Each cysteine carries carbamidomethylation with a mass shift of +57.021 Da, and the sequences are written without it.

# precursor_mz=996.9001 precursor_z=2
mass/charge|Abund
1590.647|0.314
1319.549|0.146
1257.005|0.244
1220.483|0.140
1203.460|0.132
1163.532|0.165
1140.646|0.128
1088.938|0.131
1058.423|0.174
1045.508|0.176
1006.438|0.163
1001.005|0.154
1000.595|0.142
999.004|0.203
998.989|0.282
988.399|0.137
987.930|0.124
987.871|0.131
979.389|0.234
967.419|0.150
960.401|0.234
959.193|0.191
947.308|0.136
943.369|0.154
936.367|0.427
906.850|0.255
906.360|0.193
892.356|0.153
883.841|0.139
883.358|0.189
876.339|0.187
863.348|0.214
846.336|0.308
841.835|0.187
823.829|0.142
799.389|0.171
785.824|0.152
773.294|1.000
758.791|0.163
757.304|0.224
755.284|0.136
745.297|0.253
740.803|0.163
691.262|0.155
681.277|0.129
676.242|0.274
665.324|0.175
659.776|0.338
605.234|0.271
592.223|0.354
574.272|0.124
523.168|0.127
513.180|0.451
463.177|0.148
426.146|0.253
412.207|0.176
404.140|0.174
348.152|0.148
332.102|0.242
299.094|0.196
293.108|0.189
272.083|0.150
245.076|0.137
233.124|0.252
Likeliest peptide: NSDSFASHPNYPYSDEY - very high, 99%
Bond coverage: 10 of 16
Source protein: Aldo-keto reductase family 1 member C3 (AKR1C3, P42330)
Position in protein: 307-323
Taxon: Homo sapiens
Precursor neutral mass: 1991.786 Da
Specificity: one end was not made by the enzyme
Identified fragments: 293.108 is y2-H2O, 299.094 is b3-H2O, 348.152 is int(PYS), 404.140 is b4, 426.146 is y3, 463.177 is int(PYSD), 513.180 is y4, 592.223 is int(PYSDE), 676.242 is y5, 691.262 is b7-H2O, 740.803 is b13^2+, 755.284 is y6-H2O, 773.294 is y6, 841.835 is b15^2+, 846.336 is b8, 906.360 is b16^2+, 936.367 is y7, 943.369 is b9, 987.871 is precursor-H2O^2+, 988.399 is precursor-NH3^2+, 1203.460 is b11-NH3, 1220.483 is b11

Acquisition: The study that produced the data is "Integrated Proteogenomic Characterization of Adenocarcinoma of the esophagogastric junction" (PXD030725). Material from Homo sapiens was analysed. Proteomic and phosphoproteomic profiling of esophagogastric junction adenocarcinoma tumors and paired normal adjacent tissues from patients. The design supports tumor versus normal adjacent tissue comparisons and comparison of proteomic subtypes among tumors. Recorded for this sample: material: esophagogastric junction tissue. Peptides were produced with trypsin as the protease. What were the spectra measured on? autoflex.